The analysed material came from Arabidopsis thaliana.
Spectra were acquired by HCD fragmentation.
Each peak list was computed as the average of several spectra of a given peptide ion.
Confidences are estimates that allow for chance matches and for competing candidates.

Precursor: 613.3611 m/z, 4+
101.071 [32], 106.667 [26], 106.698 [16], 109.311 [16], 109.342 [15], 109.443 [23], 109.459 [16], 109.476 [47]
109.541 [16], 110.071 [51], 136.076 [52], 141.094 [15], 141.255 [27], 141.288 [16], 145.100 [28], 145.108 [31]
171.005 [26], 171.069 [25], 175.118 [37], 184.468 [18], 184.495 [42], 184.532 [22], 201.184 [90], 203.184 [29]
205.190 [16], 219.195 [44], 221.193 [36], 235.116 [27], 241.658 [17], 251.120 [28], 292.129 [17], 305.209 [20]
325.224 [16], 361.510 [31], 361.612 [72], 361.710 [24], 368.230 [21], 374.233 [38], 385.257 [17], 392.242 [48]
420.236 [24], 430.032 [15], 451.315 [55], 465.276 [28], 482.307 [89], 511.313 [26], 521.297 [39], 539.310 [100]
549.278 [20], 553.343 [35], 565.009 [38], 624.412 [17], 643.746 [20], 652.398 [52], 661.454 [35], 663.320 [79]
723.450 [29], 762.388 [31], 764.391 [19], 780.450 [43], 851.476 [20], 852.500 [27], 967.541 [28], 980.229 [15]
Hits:
- (+304.21)-SFLQAISK(+304.21)DEAVAPPLR [0.99]
Monoisotopic mass: 2449.4154 Da; Intensity explained: 35%; Bond coverage: 12 of 16; Protein's organism: Arabidopsis thaliana
Peak labels:
101.071 [32] "imm. Q", 106.667 [26] "unassigned", 106.698 [16] "unassigned", 109.311 [16] "unassigned", 109.342 [15] "unassigned", 109.443 [23] "unassigned", 109.459 [16] "unassigned", 109.476 [47] "unassigned"
109.541 [16] "unassigned", 110.071 [51] "unassigned", 136.076 [52] "unassigned", 141.094 [15] "unassigned", 141.255 [27] "unassigned", 141.288 [16] "unassigned", 145.100 [28] "unassigned", 145.108 [31] "unassigned"
171.005 [26] "unassigned", 171.069 [25] "unassigned", 175.118 [37] "y1", 184.468 [18] "unassigned", 184.495 [42] "unassigned", 184.532 [22] "unassigned", 201.184 [90] "unassigned", 203.184 [29] "unassigned"
205.190 [16] "unassigned", 219.195 [44] "unassigned", 221.193 [36] "unassigned", 235.116 [27] "unassigned", 241.658 [17] "y4++", 251.120 [28] "unassigned", 292.129 [17] "unassigned", 305.209 [20] "intact tag"
325.224 [16] "unassigned", 361.510 [31] "unassigned", 361.612 [72] "unassigned", 361.710 [24] "unassigned", 368.230 [21] "y3-NH3", 374.233 [38] "unassigned", 385.257 [17] "y3", 392.242 [48] "b1"
420.236 [24] "unassigned", 430.032 [15] "unassigned", 451.315 [55] "unassigned", 465.276 [28] "y4-NH3", 482.307 [89] "y4", 511.313 [26] "a2", 521.297 [39] "b2-H2O", 539.310 [100] "b2"
549.278 [20] "unassigned", 553.343 [35] "y5", 565.009 [38] "unassigned", 624.412 [17] "a3", 643.746 [20] "unassigned", 652.398 [52] "b3", 661.454 [35] "unassigned", 663.320 [79] "unassigned"
723.450 [29] "y7", 762.388 [31] "unassigned", 764.391 [19] "unassigned", 780.450 [43] "b4", 851.476 [20] "b5", 852.500 [27] "y8", 967.541 [28] "y9", 980.229 [15] "unassigned"